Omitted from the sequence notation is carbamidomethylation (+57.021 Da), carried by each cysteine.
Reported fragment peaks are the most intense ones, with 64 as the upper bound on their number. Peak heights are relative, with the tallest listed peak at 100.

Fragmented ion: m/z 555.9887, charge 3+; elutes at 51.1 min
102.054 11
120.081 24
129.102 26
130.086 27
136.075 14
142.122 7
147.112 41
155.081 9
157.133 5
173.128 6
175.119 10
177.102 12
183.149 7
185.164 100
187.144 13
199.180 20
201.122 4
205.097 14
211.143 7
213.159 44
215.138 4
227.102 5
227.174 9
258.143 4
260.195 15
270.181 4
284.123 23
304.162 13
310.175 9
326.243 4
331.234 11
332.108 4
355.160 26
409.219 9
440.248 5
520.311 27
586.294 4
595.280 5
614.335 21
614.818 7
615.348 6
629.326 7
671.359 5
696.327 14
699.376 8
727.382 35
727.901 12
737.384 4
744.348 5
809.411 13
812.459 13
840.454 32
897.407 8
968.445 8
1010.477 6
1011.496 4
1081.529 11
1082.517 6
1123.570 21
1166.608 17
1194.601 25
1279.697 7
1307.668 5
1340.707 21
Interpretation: VIIIGDRDGIPGEAIK
Certainty: very likely, 90%
Competing matches: none found
Molecular formula: C74H128N20O23 | Calculated monoisotopic mass: 1664.9461 Da | Mass error: -1.1 ppm | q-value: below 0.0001 | Neutral mass: 1664.944 Da | Stretches of unproven order: V1-I2, I4-E13
Labelled peaks:
102.054 11 immonium E
120.081 24 none
129.102 26 y1-H2O
130.086 27 y1-NH3
136.075 14 none
142.122 7 none
147.112 41 y1
155.081 9 none
157.133 5 none
173.128 6 none
175.119 10 none
177.102 12 none
183.149 7 none
185.164 100 a2
187.144 13 none
199.180 20 none
201.122 4 none
205.097 14 none
211.143 7 none
213.159 44 b2
215.138 4 none
227.102 5 none
227.174 9 none
258.143 4 none
260.195 15 y2
270.181 4 none
284.123 23 internal-PGE
304.162 13 none
310.175 9 none
326.243 4 b3
331.234 11 y3
332.108 4 none
355.160 26 internal-PGEA
409.219 9 none
440.248 5 none
520.311 27 none
586.294 4 none
595.280 5 none
614.335 21 none
614.818 7 none
615.348 6 none
629.326 7 none
671.359 5 none
696.327 14 none
699.376 8 none
727.382 35 none
727.901 12 none
737.384 4 none
744.348 5 none
809.411 13 none
812.459 13 none
840.454 32 none
897.407 8 none
968.445 8 none
1010.477 6 none
1011.496 4 none
1081.529 11 none
1082.517 6 none
1123.570 21 none
1166.608 17 none
1194.601 25 none
1279.697 7 none
1307.668 5 none
1340.707 21 y13
Another precursor seems to contribute: GFVITADAYR, charge 2, m/z 556.79; its peaks: 175.119 = y1, 205.097 = b2, 304.162 = b3, 409.219 = y3, 595.280 = y5, 696.327 = y6, 809.411 = y7

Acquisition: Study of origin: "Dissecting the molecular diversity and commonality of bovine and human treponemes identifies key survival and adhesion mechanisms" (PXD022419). Recorded for this sample: material: cell pellet. For digestion, trypsin was used. Run on Q Exactive.